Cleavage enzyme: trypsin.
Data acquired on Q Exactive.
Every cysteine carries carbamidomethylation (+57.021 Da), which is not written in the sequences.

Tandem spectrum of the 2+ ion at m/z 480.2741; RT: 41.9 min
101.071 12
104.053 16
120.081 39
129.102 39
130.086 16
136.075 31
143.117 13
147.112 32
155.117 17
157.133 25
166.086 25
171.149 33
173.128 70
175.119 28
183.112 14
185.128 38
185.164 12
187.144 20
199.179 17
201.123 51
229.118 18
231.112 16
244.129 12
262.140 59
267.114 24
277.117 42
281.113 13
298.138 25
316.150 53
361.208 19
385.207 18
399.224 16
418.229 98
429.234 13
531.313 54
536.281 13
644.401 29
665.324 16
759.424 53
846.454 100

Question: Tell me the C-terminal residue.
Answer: Residue: lysine (K).

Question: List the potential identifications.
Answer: LSDLIGVDK
Confidence in the match: 99%

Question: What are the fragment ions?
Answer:
147.112 y1
262.140 y2
361.208 y3
418.229 y4
531.313 y5
644.401 y6
759.424 y7
846.454 y8
201.123 b2
316.150 b3
429.234 b4
129.102 y1-H2O
130.086 y1-NH3
244.129 y2-H2O
183.112 b2-H2O
298.138 b3-H2O
173.128 a2
229.118 int(DL)
385.207 int(IGVD)
399.224 int(DLIG)